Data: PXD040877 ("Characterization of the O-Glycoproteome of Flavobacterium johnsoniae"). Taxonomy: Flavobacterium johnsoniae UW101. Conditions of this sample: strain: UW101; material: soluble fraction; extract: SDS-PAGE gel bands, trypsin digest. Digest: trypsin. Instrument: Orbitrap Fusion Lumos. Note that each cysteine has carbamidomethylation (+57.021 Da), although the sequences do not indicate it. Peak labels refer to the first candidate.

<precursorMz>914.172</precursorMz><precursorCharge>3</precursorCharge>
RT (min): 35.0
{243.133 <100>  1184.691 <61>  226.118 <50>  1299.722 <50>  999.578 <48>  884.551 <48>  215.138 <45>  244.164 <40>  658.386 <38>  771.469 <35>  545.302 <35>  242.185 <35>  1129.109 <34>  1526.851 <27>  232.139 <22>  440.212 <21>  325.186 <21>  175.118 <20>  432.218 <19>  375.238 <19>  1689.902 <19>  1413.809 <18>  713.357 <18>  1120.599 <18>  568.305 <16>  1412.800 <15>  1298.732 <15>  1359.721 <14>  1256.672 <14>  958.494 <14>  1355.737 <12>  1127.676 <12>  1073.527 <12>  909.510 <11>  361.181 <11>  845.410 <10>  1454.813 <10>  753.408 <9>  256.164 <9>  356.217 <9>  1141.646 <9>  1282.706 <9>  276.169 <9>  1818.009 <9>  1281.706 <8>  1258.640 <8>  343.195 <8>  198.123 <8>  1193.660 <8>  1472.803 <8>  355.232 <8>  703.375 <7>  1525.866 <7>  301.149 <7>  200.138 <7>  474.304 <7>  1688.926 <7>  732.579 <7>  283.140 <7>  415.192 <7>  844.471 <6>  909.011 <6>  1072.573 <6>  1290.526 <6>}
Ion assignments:
175.118 y1+
232.139 y2+
361.181 y3+
432.218 y4+
545.302 y5+
658.386 y6+
771.469 y7+
884.551 y8+
999.578 y9+
1127.676 y10+
1184.691 y11+
1299.722 y12+
1412.800 y13+
1526.851 y14+
1689.902 y15+
1818.009 y16+
909.510 y16++
1129.109 y20++
243.133 b2+
356.217 b3+
415.192 y4-NH3+
1281.706 y12-H2O+
1282.706 y12-NH3+
1120.599 y20-NH3++
215.138 a2+
198.123 int(PQ-CO)
226.118 int(PQ)
242.185 int(IK)
301.149 int(N[Deamidated]GK)
325.186 int(PQV)
343.195 int(VDK)
440.212 int(PQVD)
568.305 int(PQVDK)
1413.809 y13+ isotope
Proposed sequence: IEIKPQVDKYNIN[Deamidated]GKDIIILAEGR, 0.98
Modifications: deamidation on N13 | Explained intensity: 74% | Bonds covered: 19 of 23 | Protein match: Adenosylhomocysteinase (ahcY, A5FJK3) | Neutral mass: 2739.494 Da